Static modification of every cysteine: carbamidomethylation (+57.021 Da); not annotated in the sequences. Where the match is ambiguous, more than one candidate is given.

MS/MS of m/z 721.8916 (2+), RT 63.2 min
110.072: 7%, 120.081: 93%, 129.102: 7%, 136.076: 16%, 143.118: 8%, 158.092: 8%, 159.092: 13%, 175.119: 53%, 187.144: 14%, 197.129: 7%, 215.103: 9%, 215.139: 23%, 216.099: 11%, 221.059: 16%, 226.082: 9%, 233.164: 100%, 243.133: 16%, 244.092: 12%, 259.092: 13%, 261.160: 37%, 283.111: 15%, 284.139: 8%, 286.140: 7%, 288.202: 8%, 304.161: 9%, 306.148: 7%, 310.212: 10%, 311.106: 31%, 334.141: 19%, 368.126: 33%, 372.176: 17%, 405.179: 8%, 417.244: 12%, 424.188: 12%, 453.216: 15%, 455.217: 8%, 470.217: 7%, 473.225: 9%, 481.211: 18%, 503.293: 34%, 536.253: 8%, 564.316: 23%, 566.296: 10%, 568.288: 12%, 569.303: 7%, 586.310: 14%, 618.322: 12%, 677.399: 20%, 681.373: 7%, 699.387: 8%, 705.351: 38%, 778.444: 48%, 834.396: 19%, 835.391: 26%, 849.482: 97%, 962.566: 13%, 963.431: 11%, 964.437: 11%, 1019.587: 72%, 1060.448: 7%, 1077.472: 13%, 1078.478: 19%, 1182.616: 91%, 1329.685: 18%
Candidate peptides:
1. IFM(diox)GLATLFLER, 75%
2. IFM(diox)GLATIFLER, 15%
These differ only by I and L, which have the same mass.
Observed mass: 1441.769 Da
Matched peaks for the leading candidate: a2 (233.164), y7 (849.482), Imm-F (120.081), y10 (1182.616), y9 (1019.587), y1 (175.119), y6 (778.444), b2 (261.160), FM(diox)G internal (368.126), FM(diox) internal (311.106), y4 (564.316), TL internal (215.139), y5 (677.399), M(diox)GL internal (334.141), y11 (1329.685), b4 (481.211), LE internal (243.133), M(diox)G internal (221.059), FM(diox)-28 internal (283.111), a4 (453.216), TL-28 internal (187.144), y8 (962.566), b3 (424.188), y3 (417.244), y2 (304.161), M(diox)GLA internal (405.179), y1-17 (158.092), TL-18 internal (197.129)

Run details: Digestion protease: trypsin. Instrument and fragmentation method: Q Exactive, HCD.